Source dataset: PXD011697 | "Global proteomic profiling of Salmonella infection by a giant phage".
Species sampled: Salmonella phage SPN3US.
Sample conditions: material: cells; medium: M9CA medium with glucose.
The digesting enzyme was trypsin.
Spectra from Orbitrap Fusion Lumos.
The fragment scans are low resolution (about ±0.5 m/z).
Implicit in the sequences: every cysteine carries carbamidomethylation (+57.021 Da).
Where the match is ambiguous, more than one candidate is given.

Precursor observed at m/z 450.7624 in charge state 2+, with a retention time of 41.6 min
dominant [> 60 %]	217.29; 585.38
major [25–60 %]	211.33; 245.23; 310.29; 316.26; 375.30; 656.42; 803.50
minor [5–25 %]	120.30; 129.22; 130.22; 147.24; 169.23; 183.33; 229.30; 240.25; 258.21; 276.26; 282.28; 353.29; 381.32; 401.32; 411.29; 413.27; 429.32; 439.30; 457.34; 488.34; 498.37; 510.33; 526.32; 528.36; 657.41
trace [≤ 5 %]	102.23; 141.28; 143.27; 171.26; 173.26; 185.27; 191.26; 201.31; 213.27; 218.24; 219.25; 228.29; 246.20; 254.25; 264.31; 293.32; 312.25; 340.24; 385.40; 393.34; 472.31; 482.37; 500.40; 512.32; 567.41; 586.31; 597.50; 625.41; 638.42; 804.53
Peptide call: PFAPLVEK [0.99]
Mods: none; Monoisotopic mass: 899.5117 Da; Explained intensity: 64%; Bond coverage: 7 of 7; Measured neutral mass: 899.510 Da; Residues the ladder does not order: none
Peak identities:
a2+	217.29
y5+	585.38
b2+	245.23
y6+	656.42
y7+	803.50
b3+	316.26
y3+	375.30
y2-H2O+	258.21
y1+	147.24
y2+	276.26
y1-H2O+	129.22
b5+	526.32
Imm-F	120.30
a5+	498.37
y4+	488.34
b4+	413.27
y6+ iso1	657.41
y6-H2O+	638.42
b6+	625.41
y5+ iso1	586.31
y5-H2O+	567.41
y7+ iso1	804.53